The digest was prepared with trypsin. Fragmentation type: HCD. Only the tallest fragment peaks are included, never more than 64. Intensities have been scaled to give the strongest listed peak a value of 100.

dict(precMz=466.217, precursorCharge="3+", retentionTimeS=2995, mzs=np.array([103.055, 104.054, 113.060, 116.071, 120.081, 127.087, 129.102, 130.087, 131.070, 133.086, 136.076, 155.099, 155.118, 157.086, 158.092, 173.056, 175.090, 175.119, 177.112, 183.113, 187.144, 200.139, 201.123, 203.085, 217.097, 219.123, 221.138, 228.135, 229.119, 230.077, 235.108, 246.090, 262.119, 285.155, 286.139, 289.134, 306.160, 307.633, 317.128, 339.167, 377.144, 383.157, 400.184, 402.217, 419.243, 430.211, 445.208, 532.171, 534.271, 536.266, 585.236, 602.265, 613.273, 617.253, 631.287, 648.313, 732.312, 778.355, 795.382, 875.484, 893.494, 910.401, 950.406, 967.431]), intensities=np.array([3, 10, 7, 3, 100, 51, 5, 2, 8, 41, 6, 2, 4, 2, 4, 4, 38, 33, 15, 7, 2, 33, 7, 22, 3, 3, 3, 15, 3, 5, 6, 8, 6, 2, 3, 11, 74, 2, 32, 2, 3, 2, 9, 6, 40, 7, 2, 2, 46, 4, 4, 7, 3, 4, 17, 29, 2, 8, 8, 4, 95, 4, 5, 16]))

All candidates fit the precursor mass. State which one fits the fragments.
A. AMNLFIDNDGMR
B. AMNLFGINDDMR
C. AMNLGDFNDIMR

Option C, AMNLGDFNDIMR.

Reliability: 99%
Labelled peaks:
mz,ion
104.054,immonium M
120.081,immonium F
158.092,y1-17
173.056,internal-GD
175.090,a2
175.119,y1
200.139,internal-NL-28
201.123,internal-DI-28
203.085,b2
228.135,internal-NL
229.119,internal-DI
230.077,internal-ND
246.090,internal-MN
262.119,internal-FN
285.155,internal-NLG
286.139,internal-LGD
289.134,a3
306.160,y2
317.128,b3
377.144,internal-DFN
400.184,internal-NLGD
402.217,y3-17
419.243,y3
430.211,b4
534.271,y4
585.236,b6-17
602.265,b6
631.287,y5-17
648.313,y5
778.355,y6-17
795.382,y6
910.401,y7
950.406,y8-17
967.431,y8